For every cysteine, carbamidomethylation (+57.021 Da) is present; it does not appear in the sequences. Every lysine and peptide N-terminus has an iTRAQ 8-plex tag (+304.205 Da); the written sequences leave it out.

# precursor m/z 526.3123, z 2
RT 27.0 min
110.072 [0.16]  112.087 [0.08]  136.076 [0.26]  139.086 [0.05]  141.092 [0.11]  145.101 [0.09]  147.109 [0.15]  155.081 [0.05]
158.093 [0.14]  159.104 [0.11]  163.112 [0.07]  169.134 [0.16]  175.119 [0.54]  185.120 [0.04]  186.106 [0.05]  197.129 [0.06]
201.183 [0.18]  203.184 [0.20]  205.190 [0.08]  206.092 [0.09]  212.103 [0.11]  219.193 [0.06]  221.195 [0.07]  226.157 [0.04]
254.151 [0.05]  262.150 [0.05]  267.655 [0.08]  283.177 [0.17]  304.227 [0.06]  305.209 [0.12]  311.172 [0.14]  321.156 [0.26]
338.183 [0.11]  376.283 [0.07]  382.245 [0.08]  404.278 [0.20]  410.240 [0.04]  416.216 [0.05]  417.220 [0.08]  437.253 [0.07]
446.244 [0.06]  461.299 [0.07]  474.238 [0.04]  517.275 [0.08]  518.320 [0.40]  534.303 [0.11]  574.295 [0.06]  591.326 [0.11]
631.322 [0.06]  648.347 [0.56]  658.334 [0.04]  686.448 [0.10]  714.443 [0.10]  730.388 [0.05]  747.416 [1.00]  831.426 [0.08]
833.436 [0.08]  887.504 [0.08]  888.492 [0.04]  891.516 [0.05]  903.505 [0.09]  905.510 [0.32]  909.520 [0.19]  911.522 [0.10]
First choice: VGGPVYR, probability 99%
Modified residues: only the fixed ones | Molecular formula: C41[13C]7H78N13[15N]O12 | Calculated mass: 1050.6129 Da | Error: -2.7 ppm | Bonds covered: 6 of 6 | Order not shown by the fragments: none
Fragment annotation:
112.087 → R-NH3 immonium
136.076 → Y immonium
158.093 → y1-NH3
175.119 → y1
212.103 → int(GGP)
254.151 → int(GPV)
267.655 → y4^2
311.172 → int(GGPV)
321.156 → y2-NH3
338.183 → y2
376.283 → a1
404.278 → b1
437.253 → y3
461.299 → b2
517.275 → y4-NH3
518.320 → b3
534.303 → y4
574.295 → y5-NH3
591.326 → y5
631.322 → y6-NH3
648.347 → y6
686.448 → a5
714.443 → b5

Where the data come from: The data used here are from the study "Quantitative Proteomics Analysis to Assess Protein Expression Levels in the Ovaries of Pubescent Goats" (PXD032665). In terms of species, the sample is from Capra hircus. Experimental condition: strain: Anhui white goat; material: ovary; itraq mix: prepubertal and pubertal ovaries. Proteins were digested with trypsin. MS instrument: Q Exactive HF.